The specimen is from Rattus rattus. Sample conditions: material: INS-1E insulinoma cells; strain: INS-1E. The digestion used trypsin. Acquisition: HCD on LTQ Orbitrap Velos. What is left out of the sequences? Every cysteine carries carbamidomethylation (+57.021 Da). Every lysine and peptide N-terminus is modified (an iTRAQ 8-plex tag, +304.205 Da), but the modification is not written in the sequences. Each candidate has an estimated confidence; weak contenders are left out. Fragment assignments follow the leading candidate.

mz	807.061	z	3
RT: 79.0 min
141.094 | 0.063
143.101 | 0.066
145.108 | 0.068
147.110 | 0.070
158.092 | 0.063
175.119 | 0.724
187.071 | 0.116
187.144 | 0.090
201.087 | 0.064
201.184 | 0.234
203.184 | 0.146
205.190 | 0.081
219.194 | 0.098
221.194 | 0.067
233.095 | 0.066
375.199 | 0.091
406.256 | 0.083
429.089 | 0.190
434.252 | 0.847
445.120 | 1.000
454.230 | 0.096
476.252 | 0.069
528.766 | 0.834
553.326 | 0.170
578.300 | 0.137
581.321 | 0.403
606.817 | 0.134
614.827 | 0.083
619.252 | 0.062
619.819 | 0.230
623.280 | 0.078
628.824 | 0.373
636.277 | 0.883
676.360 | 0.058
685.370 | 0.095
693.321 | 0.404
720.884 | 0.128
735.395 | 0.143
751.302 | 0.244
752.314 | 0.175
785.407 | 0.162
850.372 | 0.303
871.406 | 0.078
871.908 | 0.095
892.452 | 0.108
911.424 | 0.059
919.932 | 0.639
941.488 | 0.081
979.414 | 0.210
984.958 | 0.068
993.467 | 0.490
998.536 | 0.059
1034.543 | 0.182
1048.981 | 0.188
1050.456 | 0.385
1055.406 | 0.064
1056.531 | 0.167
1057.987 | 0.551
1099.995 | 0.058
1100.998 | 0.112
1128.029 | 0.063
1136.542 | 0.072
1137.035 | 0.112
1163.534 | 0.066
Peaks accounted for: 175.119 [y1 +R] | 375.199 [y3 +AE] | 636.277 [y5 +CT] | 751.302 [y6 +D] | 850.372 [y7 +V] | 979.414 [y8 +E] | 1050.456 [y9 +A] | 1163.534 [y10 +I] | 871.406 [y16++] | 919.932 [y17++ +P] | 993.467 [y18++ +F] | 434.252 [b1 +E] | 581.321 [b2 +F] | 735.395 [b4 +PG] | 1056.531 [b7 +LAD[+21.9819]] | 158.092 [y1-NH3] | 619.252 [y5-NH3] | 911.424 [y17-NH3++] | 984.958 [y18-NH3++] | 406.256 [a1] | 553.326 [a2] | 201.087 [AE internal] | 752.314 [y6 13C] | 871.908 [y16++ 13C]
Best match: EFPGLADVTIAEVDCTAER with a sodium ion in place of a proton (+21.982 Da); the site is not settled, probability 90%